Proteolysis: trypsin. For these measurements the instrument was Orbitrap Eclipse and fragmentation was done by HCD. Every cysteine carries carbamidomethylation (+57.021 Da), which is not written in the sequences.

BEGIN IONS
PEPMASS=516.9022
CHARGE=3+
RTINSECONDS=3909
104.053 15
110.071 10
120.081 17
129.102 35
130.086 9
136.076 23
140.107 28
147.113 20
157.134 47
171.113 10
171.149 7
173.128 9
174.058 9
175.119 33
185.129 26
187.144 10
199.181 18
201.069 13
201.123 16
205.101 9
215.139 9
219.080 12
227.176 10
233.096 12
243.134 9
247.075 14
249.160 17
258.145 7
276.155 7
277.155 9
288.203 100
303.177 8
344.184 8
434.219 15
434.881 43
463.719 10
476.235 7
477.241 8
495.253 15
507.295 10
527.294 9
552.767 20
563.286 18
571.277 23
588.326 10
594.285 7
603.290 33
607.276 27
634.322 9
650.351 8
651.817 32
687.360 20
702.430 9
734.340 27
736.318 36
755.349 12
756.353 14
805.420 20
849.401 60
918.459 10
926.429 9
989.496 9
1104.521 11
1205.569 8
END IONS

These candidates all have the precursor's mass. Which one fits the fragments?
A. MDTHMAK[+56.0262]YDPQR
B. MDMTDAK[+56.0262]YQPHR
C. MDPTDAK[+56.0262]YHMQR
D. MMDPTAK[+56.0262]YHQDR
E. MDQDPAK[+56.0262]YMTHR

MDPTDAK[+56.0262]YHMQR, labeled C.

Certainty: 90%
Annotated peaks: 104.053 imm(M), 110.071 imm(H), 136.076 imm(Y), 175.119 y1, 219.080 a2, 247.075 b2, 303.177 y2, 434.219 y3, 434.881 y10³⁺, 495.253 y7²⁺, 552.767 y8²⁺, 571.277 y4, 594.285 y9-H2O²⁺, 603.290 y9²⁺, 651.817 y10²⁺, 734.340 y5, 918.459 y6, 989.496 y7, 1104.521 y8, 1205.569 y9